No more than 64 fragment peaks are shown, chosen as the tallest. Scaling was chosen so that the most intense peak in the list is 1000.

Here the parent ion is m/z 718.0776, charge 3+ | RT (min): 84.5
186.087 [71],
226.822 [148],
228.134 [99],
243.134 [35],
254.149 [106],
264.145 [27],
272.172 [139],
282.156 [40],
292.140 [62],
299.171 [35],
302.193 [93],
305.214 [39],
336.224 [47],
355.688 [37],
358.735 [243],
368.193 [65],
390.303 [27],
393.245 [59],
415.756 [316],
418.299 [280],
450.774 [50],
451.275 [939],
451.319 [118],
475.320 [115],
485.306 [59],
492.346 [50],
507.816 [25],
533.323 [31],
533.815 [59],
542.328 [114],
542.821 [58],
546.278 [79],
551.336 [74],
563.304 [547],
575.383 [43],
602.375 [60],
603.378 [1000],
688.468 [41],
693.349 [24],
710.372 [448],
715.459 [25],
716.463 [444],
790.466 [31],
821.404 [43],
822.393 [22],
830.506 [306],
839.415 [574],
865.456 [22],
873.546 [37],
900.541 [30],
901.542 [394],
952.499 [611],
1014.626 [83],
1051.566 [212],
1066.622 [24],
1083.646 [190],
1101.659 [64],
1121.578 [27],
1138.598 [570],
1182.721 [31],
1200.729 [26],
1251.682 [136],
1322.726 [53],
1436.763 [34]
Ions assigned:
- y(2), 272.172
- y(5), 563.304
- y(5)^2, 282.156
- y(6), 710.372
- y(6)^2, 355.688
- y(7), 839.415
- y(8), 952.499
- y(9), 1051.566
- y(10), 1138.598
- y(11), 1251.682
- y(12), 1322.726
- y(13), 1436.763
- b(1), 418.299
- b(2), 475.320
- b(3), 603.378
- b(4), 716.463
- b(5), 830.506
- b(6), 901.542
- b(7), 1014.626
- b(8), 1101.659
- b(9), 1200.729
- y(5)-NH3, 546.278
- y(6)-NH3, 693.349
- y(7)-H2O, 821.404
- y(7)-NH3, 822.393
- y(10)-NH3, 1121.578
- b(8)-H2O, 1083.646
- b(9)-H2O, 1182.721
- a(1), 390.303
- a(3), 575.383
- a(4), 688.468
- a(6), 873.546
- int GQ, 186.087
- int IN, 228.134
- int IE, 243.134
- int PGH, 292.140
- int GQI, 299.171
- tag ion, 305.214
Putative peptide: [TMTpro]-IGQINALSVIEFPGHPR (secure)
Modified residues: a TMTpro tag on the N-terminus; Molecular formula: C92[13C]7H159N25[15N]2O26; Matched intensity: 71%; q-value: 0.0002; Neutral mass: 2151.211 Da; Order taken from the database: P13-H15, P16-R17

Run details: Cleaved with trypsin. Instrument for these spectra: Orbitrap Fusion Lumos.